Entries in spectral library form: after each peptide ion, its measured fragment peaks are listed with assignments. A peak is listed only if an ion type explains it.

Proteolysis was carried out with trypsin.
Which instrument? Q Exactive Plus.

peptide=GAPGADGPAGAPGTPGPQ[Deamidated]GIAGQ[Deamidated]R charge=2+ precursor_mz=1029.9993
86.098 3 imm. L/I
127.087 17 int PG-CO
155.082 21 int PG
175.119 11 y1
226.119 19 b3
256.131 3 int PGT
283.141 8 b4
297.156 7 int APGA
326.184 7 a5
341.146 46 int PGAD
354.177 14 b5
361.184 8 y3
398.168 9 int PGADG
432.220 14 y4
451.194 6 b6-H2O
469.204 8 b6
495.221 3 int PGADGP
602.326 10 y6
605.266 7 b8-H2O
610.302 3 y13-H2O++
619.316 9 y13++
623.279 3 b8
666.321 6 a9
676.309 14 b9-H2O
694.315 19 b9
751.341 3 b10
795.893 5 y18++
804.370 8 b11-H2O
822.375 12 b11
956.953 5 y22-H2O++
965.968 27 y22++
982.497 61 y10
1220.582 3 y13-NH3
1237.620 100 y13
1365.675 18 y15
Assignment confidence: 95%